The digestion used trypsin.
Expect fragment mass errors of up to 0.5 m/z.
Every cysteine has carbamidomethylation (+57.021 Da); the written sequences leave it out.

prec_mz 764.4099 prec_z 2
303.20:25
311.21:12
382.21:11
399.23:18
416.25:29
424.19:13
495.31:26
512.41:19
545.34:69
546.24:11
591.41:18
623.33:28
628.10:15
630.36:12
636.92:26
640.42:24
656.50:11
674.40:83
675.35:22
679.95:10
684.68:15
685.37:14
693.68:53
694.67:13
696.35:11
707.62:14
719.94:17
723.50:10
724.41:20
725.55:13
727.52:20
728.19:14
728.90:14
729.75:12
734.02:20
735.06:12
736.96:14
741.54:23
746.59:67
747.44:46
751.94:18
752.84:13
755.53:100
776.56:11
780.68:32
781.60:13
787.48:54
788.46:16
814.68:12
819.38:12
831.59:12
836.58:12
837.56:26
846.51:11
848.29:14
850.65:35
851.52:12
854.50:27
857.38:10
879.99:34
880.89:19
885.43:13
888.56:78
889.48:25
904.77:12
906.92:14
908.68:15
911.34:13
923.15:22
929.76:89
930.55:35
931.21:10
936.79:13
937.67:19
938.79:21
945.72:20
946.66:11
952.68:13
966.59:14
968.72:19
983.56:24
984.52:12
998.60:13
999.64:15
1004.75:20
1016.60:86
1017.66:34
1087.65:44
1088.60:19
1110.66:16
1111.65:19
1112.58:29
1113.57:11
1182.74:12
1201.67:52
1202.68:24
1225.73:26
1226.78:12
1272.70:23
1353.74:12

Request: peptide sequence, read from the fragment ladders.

Neutral mass 1526.805 Da (precursor m/z 764.4099, 2+).

y series, C-terminal residue first, counted from water plus a proton (19.018):
y2 303.20: +284.18 = a gap (could be F + H, or H + M(+15.99), or K/Q + R, in either order)
y3 416.25: +113.05 = L/I
y4 545.34: +129.09 = E
y5 674.40: +129.06 = E
y6 787.48: +113.08 = L/I
y7 888.56: +101.08 = T
y8 1016.60: +128.04 = K/Q
y9 1087.65: +71.05 = A
y10 1201.67: +114.02 = N
y11 1272.70: +71.03 = A
From the final y ion to the full peptide (MH+): 255.11 = a gap (could be R + V, in either order)

Series: b; read from: N-terminus; start: a proton (1.007):
b 512.41: +511.40 = a gap that this step does not resolve
b 640.42: +128.01 = K/Q
b 854.50: +214.08 = a gap (could be D + V, or L/I + T, in either order)
b 983.56: +129.06 = E
b 1112.58: +129.02 = E
b 1225.73: +113.15 = L/I
b 1353.74: +128.01 = K/Q
Last b -> MH+ - H2O (whole peptide): 156.06 = R

Result: <gap 255.11>ANA(K/Q)TLEEL(K/Q)R, incomplete where a mass is shown. L = Leu or Ile.

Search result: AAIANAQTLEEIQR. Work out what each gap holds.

255.11 = AAI (calculated 255.158)
Calculated mass 1526.805 Da; observed 1526.805 Da.

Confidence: 99%
Explained peaks:
* 303.20 = y2 +QR
* 416.25 = y3 +I
* 545.34 = y4 +E
* 674.40 = y5 +E
* 787.48 = y6 +L
* 888.56 = y7 +T
* 1016.60 = y8 +Q
* 1087.65 = y9 +A
* 1201.67 = y10 +N
* 1272.70 = y11 +A
* 636.92 = y11 2+
* 693.68 = y12 2+ +I
* 728.90 = y13 2+ +A
* 512.41 = b6
* 640.42 = b7 +Q
* 854.50 = b9 +TL
* 983.56 = b10 +E
* 1112.58 = b11 +E
* 1225.73 = b12 +I
* 1353.74 = b13 +Q
* 399.23 = y3-NH3
* 998.60 = y8-H2O
* 424.19 = b5-NH3
* 495.31 = b6-NH3
* 623.33 = b7-NH3
* 724.41 = b8-NH3
* 755.53 = precursor-H2O 2+
* 546.24 = y4 13C
* 675.35 = y5 13C
* 788.46 = y6 13C
* 889.48 = y7 13C
* 984.52 = b10 13C
* 1017.66 = y8 13C
* 1088.60 = y9 13C
* 1113.57 = b11 13C
* 1202.68 = y10 13C
* 1226.78 = b12 13C